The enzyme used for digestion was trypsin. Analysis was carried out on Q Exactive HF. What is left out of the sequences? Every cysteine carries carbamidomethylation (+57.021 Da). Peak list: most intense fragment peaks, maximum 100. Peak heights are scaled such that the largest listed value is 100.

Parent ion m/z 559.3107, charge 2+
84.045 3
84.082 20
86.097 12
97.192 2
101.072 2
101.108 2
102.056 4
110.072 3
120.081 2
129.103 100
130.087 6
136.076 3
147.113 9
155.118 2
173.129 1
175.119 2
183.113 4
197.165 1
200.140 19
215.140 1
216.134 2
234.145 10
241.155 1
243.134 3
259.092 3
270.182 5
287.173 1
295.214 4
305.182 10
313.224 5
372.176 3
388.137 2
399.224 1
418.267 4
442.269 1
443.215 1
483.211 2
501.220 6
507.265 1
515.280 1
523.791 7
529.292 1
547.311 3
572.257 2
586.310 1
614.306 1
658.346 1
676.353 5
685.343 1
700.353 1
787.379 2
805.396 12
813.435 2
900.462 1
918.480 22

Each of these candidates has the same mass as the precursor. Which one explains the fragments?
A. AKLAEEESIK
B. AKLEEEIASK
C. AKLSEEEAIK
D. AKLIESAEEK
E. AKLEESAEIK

Option B.

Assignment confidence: very high, 99%
Peak annotations:
| m/z | ion |
|---|---|
| 147.113 | y1 +K |
| 234.145 | y2 +S |
| 305.182 | y3 +A |
| 418.267 | y4 +I |
| 547.311 | y5 +E |
| 676.353 | y6 +E |
| 805.396 | y7 +E |
| 918.480 | y8 +L |
| 523.791 | y9 2+ +K |
| 200.140 | b2 +AK |
| 313.224 | b3 +L |
| 442.269 | b4 +E |
| 700.353 | b6 +EE |
| 813.435 | b7 +I |
| 129.103 | y1-H2O |
| 130.087 | y1-NH3 |
| 216.134 | y2-H2O |
| 287.173 | y3-H2O |
| 658.346 | y6-H2O |
| 787.379 | y7-H2O |
| 900.462 | y8-H2O |
| 515.280 | y9-NH3 2+ |
| 183.113 | b2-NH3 |
| 295.214 | b3-H2O |
| 215.140 | int(LE-CO) |
| 243.134 | int(LE) |
| 259.092 | int(EE) |
| 372.176 | int(LEE) |
| 388.137 | int(EEE) |
| 443.215 | int(EEIA) |
| 501.220 | int(LEEE) |
| 84.045 | immonium E-H2O |
| 84.082 | immonium K-NH3 |
| 86.097 | immonium L/I |
| 101.108 | immonium K |
| 102.056 | immonium E |